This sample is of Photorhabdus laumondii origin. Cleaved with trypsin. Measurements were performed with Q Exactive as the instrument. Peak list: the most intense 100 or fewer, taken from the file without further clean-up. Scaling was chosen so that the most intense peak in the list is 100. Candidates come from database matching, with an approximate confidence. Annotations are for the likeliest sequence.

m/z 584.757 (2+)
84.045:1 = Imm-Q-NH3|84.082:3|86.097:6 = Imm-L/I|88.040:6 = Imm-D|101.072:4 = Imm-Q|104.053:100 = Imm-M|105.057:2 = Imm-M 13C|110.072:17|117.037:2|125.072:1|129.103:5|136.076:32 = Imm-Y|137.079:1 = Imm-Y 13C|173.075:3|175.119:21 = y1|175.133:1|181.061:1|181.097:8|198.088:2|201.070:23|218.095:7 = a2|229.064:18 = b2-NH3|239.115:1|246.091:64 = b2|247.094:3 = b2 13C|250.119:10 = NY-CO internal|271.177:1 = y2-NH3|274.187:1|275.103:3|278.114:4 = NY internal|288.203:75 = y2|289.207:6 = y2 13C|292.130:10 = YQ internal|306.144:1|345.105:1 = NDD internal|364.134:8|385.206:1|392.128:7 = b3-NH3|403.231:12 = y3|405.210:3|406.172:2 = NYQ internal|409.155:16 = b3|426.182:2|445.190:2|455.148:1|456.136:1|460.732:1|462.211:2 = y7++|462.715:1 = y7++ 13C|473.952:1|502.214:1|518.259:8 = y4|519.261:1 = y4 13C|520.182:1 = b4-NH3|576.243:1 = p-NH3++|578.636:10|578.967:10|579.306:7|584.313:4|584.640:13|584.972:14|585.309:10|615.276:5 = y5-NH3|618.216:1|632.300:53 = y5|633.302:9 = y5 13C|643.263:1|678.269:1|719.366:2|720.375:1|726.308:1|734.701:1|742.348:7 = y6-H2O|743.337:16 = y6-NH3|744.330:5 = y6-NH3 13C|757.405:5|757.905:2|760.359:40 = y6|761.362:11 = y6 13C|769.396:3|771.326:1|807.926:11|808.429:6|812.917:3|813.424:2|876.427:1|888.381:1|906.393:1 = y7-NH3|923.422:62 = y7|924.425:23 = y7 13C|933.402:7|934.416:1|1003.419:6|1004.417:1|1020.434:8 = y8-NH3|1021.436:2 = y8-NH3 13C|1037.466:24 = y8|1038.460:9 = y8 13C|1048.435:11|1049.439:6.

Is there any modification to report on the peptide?
None to report.

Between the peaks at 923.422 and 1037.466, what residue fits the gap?
The residue mass of asparagine (N) is 114.043, which matches the gap of 114.044.

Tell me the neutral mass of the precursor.
It comes to 1167.499 Da, via (m/z − 1.00728) × 2.

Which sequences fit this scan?
MNYQNDDIR
Estimated probability: 99%